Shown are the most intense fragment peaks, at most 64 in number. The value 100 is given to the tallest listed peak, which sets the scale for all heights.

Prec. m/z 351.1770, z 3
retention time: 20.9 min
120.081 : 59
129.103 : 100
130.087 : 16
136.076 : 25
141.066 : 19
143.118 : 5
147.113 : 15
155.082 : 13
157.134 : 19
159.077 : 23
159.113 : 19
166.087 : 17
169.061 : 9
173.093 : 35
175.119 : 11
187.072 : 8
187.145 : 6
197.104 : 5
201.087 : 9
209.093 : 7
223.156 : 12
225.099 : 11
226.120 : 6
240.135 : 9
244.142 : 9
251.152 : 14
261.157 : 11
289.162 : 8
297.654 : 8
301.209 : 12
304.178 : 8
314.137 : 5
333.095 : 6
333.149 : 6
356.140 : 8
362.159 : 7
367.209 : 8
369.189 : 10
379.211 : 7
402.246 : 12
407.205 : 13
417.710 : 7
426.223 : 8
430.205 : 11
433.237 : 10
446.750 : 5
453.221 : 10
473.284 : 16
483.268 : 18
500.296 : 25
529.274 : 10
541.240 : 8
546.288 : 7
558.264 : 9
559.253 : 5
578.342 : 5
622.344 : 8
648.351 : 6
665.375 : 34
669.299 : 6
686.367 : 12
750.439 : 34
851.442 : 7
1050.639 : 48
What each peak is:
ion	m/z
y1	166.087
y4	578.342
y5	665.375
y7	851.442
y7^2	426.223
b2	201.087
y5-17	648.351
y7-17^2	417.710
a2	173.093
int. GESR	430.205
int. SRQK	500.296
imm(F)	120.081
Assignment: AEGESRQKF (98%)
Chemical formula: C44H70N14O16; Monoisotopic mass: 1050.5094 Da; Precursor mass error: -0.2 ppm; Matched intensity: 24%; Protein match: Ubinuclein-1 (UBN1, Q9NPG3); Protein positions: 375-383

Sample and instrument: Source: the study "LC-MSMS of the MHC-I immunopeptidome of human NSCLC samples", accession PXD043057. The origin of the sample is Homo sapiens. Undigested sample; no protease applied. The data come from orbitrap.